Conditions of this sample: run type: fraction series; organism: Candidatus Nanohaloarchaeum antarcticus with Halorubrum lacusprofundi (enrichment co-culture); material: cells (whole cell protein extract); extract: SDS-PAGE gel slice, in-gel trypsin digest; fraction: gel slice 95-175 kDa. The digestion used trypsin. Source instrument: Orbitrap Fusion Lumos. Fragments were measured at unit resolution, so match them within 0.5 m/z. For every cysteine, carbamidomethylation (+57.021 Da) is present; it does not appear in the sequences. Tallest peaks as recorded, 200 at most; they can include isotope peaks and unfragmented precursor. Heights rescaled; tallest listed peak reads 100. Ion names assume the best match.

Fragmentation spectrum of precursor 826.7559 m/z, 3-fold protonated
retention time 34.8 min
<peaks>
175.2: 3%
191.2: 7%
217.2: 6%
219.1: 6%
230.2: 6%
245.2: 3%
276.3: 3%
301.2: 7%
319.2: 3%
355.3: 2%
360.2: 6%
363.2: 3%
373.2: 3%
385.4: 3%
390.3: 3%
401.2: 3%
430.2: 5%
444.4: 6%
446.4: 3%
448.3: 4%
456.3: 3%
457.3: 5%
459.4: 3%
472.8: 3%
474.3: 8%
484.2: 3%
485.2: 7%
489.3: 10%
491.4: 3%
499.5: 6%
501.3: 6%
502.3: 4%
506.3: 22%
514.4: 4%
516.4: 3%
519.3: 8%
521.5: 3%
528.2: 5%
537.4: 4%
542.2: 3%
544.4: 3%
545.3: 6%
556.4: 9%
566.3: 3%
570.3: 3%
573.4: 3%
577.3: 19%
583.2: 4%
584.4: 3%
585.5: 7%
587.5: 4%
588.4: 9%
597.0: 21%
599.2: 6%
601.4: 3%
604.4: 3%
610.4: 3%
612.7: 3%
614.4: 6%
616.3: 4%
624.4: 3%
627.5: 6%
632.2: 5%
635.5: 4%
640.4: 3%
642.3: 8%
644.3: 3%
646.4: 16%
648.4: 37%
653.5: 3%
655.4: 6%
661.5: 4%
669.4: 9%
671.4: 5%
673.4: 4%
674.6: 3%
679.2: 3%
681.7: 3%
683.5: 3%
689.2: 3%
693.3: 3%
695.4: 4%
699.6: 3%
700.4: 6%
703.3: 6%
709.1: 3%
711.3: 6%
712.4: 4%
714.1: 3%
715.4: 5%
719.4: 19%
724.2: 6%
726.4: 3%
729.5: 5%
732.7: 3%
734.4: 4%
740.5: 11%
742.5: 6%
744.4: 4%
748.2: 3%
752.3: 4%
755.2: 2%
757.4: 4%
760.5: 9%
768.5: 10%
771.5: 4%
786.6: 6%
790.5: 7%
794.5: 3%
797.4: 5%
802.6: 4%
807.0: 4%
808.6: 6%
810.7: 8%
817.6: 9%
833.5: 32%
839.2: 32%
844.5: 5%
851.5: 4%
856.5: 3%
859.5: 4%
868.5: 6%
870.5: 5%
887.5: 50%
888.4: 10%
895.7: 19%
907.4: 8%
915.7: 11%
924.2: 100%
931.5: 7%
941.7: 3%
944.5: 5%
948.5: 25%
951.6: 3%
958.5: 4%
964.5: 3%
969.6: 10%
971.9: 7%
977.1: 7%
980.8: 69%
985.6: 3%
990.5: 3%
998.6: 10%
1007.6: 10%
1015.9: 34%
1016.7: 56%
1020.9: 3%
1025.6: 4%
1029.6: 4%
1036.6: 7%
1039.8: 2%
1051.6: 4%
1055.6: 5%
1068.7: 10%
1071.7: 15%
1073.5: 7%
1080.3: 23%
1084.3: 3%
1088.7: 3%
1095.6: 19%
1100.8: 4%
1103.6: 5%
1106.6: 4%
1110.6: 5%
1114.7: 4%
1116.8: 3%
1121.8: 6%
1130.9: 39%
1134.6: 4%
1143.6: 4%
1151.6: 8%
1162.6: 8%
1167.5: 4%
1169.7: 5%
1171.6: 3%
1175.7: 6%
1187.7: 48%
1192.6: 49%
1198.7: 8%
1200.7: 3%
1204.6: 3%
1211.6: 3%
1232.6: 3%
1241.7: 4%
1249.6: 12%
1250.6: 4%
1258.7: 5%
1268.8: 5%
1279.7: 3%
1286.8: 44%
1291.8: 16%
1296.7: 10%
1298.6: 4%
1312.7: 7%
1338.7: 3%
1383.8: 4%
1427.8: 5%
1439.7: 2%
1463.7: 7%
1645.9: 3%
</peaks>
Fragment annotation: 175.2 = y1, 506.3 = y4, 577.3 = y5, 648.4 = y6, 719.4 = y7, 833.5 = y8, 948.5 = y9, 1095.6 = y10, 1192.6 = y11, 597.0 = y11++, 1291.8 = y12, 646.4 = y12++, 1463.7 = y14, 839.2 = y16++, 895.7 = y17++, 924.2 = y18++, 980.8 = y19++, 1015.9 = y20++, 1080.3 = y21++, 1130.9 = y22++, 219.1 = b2, 448.3 = b4, 519.3 = b5, 802.6 = b8, 859.5 = b9, 1187.7 = b12, 1286.8 = b13, 1383.8 = b14, 1645.9 = b16, 489.3 = y4-NH3, 614.4 = b6-H2O, 998.6 = b10-NH3, 191.2 = a2, 907.4 = b18-H2O++ or b18-NH3++
Potential peptides: {"AFTQALGIGRGDVPFDNAAAPYAR": 0.99}
Monoisotopic mass: 2477.2452 Da
Precursor neutral mass: 2477.246 Da